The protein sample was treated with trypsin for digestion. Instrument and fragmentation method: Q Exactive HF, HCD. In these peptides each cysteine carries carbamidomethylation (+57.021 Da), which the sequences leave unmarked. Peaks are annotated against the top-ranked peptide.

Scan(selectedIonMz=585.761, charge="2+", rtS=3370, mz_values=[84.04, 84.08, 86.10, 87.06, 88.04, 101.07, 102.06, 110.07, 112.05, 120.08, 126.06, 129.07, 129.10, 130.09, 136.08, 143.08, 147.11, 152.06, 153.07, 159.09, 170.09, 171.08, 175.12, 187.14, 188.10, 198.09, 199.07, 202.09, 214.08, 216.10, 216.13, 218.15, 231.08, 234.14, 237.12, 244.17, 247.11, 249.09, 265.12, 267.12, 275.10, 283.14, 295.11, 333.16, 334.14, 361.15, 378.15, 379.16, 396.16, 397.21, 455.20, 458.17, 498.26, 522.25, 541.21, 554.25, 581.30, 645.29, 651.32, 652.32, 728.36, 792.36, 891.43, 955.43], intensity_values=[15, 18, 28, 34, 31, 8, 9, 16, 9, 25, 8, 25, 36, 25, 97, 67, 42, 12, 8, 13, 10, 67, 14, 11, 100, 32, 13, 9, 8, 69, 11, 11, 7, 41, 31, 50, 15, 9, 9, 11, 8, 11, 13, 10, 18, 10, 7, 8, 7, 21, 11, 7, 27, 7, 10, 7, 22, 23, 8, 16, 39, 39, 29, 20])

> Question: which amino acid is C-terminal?
Lysine, K.

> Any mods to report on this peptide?
Yes, record oxidation on M5.

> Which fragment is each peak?
- y1 +K, 147.11
- y2 +S, 234.14
- y3 +Y, 397.21
- y4 +T, 498.26
- y5 +M(+15.99), 645.29
- y6 +F, 792.36
- y7 +Y, 955.43
- b2 +NT, 216.10
- b3 +Y, 379.16
- y1-H2O, 129.10
- y1-NH3, 130.09
- y2-H2O, 216.13
- y5-CH4SO, 581.30
- y6-CH4SO, 728.36
- y7-CH4SO, 891.43
- b2-H2O, 198.09
- b2-NH3, 199.07
- b3-H2O, 361.15
- a1, 87.06
- a2, 188.10
- int M(+15.99)T-H2O, 231.08
- int TY-CO, 237.12
- int TY-H2O, 247.11
- int M(+15.99)T, 249.09
- int TY, 265.12
- int FM(+15.99)-CO, 267.12
- int FM(+15.99), 295.11
- int FM(+15.99)T-H2O, 378.15
- int FM(+15.99)T, 396.16
- int YFM(+15.99), 458.17
- immonium K-NH3, 84.08
- immonium F, 120.08
- immonium Y, 136.08

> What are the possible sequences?
NTYFM(+15.99)TYSK (99%)

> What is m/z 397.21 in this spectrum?
At m/z 397.21 the ion is y3, which denotes the last 3 residues (YSK), charge 1+.

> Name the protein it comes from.
Annexin (nex-3, Q27473, Caenorhabditis elegans), residues 122 to 130.

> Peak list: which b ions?
b2 and b3.

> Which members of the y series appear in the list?
y1, y2, y3, y4, y5, y6 and y7.